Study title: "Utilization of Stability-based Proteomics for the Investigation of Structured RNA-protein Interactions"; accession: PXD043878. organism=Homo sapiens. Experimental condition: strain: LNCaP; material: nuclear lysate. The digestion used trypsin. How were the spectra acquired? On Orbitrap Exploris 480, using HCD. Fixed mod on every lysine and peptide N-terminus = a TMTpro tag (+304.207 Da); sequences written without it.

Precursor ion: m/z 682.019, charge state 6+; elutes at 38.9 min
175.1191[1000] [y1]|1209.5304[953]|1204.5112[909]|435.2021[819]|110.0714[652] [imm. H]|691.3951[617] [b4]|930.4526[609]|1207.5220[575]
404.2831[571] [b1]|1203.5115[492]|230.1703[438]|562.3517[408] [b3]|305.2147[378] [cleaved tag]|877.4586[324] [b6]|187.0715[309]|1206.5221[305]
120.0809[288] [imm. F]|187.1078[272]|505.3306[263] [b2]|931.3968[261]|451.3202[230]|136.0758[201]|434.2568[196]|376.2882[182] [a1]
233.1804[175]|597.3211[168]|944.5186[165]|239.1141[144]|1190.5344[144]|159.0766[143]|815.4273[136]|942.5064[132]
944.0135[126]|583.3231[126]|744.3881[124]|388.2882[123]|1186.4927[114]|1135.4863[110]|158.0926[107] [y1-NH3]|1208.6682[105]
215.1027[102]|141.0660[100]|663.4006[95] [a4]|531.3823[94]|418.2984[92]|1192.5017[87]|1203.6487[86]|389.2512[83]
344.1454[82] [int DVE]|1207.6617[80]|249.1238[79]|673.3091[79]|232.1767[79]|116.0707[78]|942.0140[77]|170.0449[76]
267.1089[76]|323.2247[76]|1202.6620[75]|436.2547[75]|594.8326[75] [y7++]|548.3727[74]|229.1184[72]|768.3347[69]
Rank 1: VTGEADVEFATHEDAVAAM[Oxidation]SKDKANMQHR [uncertain] / VTGEADVEFATHEDAVAAMSKDKANM[Oxidation]QHR [outside chance]
Protein match: Heterogeneous nuclear ribonucleoprotein H (HNRNPH1, P31943)
Protein positions: 327-355
Species: Homo sapiens